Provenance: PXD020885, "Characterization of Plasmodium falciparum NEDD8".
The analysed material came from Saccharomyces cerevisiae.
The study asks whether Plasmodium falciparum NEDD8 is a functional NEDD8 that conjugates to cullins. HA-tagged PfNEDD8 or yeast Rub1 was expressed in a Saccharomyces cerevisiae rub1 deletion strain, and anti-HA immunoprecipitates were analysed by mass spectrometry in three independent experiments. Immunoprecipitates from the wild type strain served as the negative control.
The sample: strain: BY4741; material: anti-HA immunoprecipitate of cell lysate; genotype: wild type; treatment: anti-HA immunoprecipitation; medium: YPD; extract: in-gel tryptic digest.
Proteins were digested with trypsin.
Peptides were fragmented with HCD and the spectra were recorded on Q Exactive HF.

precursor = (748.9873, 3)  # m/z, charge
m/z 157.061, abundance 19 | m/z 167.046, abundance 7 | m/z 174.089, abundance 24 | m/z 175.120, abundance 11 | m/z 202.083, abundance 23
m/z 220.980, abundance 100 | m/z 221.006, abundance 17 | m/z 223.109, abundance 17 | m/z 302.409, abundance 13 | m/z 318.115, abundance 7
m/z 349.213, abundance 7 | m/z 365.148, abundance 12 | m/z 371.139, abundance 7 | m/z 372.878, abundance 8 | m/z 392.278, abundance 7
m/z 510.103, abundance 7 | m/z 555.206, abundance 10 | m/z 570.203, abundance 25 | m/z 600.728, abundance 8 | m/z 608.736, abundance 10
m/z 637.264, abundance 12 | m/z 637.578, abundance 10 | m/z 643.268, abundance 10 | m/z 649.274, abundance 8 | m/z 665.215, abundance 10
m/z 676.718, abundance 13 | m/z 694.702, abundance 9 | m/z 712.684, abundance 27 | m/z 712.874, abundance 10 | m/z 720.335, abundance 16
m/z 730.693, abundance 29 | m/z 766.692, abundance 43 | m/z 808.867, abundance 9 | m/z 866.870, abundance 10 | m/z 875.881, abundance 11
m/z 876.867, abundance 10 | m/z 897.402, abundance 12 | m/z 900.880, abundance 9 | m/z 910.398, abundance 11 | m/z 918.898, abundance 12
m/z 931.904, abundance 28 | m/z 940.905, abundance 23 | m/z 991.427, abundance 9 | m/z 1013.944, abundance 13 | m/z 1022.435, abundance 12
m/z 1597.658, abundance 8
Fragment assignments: 349.213: y3 +TTK, 897.402: y15(2+), 940.905: y16(2+) +S, 1022.435: y17(2+) +Y, 202.083: b2 +NS, 365.148: b3 +Y, 720.335: y6-NH3, 808.867: y14-NH3(2+), 931.904: y16-H2O(2+), 1013.944: y17-NH3(2+), 174.089: a2
Candidate: NSYSC[Carbamidomethyl]SVVHEGLHNHHTTK plus a calcium ion in place of two protons (+37.947 Da), site not determined
Confidence: toss-up, 40%
Measured neutral mass: 2243.940 Da